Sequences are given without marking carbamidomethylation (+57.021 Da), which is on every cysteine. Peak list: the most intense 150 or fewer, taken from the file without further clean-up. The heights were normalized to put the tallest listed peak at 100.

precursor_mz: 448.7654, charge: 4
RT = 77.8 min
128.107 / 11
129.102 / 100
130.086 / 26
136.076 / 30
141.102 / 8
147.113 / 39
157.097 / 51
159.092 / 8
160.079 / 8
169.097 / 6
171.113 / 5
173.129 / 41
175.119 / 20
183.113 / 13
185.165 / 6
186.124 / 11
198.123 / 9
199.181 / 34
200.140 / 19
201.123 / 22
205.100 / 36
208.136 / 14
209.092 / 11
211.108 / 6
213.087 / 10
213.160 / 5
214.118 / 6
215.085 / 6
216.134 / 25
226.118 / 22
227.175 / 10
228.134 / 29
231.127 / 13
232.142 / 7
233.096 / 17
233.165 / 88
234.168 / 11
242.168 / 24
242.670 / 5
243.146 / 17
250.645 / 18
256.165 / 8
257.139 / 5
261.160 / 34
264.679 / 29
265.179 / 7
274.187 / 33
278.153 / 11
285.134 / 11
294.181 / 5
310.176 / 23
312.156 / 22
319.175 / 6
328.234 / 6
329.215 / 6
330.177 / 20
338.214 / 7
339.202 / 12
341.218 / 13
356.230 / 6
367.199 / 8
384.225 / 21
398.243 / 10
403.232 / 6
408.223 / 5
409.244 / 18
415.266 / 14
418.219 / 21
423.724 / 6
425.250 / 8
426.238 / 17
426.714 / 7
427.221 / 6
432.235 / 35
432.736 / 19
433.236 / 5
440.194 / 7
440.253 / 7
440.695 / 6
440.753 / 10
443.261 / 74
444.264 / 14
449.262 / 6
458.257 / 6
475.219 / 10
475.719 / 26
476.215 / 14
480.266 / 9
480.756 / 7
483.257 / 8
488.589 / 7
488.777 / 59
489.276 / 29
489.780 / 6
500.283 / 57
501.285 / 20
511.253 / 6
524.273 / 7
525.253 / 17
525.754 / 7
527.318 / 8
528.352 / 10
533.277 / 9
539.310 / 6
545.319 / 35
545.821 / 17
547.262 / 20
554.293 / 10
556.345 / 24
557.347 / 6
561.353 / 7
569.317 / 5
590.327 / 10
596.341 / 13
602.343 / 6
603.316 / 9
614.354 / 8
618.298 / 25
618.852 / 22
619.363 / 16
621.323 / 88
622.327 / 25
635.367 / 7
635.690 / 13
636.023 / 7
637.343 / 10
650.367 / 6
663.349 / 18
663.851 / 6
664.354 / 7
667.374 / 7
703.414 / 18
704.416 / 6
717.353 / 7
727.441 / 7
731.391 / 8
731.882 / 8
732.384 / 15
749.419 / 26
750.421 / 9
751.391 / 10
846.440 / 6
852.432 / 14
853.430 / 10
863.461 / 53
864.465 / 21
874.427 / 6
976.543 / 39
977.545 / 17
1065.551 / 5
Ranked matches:
1) SKNILFIINKPDVYK	0.99
Formula: C85H138N20O22
Calculated monoisotopic mass: 1791.0295 Da
Precursor mass error: +1.7 ppm
Explained intensity: 43%
Protein: NAC-A/B domain-containing protein (NEMVEDRAFT_v1g240229, A7RRQ8)
Protein positions: 89-103
Observed mass: 1791.032 Da
Explained peaks: y1-H2O 129.102, y1-NH3 130.086, immonium Y 136.076, y1 147.113, b2-H2O 198.123, b2 216.134, y2 310.176, internal-PDV 312.156, b3 330.177, internal-NIL 341.218, internal-KNI 356.230, y3 409.244, a4 415.266, y7-NH3++ 423.724, b4-H2O 425.250, b4-NH3 426.238, y7++ 432.235, y7++ 13C 432.736, y7++ 13C2 433.236, internal-KPDV 440.253, b4 443.261, b4 13C 444.264, internal-PDVY 475.219, y8-NH3++ 480.266, y8++ 488.777, y8++ 13C 489.276, y8++ 13C2 489.780, y4 524.273, a5 528.352, y9++ 545.319, y9++ 13C 545.821, b5 556.345, b5 13C 557.347, y5-H2O 603.316, y10++ 618.852, y5 621.323, y5 13C 622.327, b6 703.414, b6 13C 704.416, y6 749.419, y6 13C 750.421, y7-NH3 846.440, y7 863.461, y7 13C 864.465, y8 976.543, y8 13C 977.545

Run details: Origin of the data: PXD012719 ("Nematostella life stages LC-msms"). Material from Nematostella vectensis was analysed. Proteolysis was carried out with trypsin. Spectra from Q Exactive, fragmentation method HCD.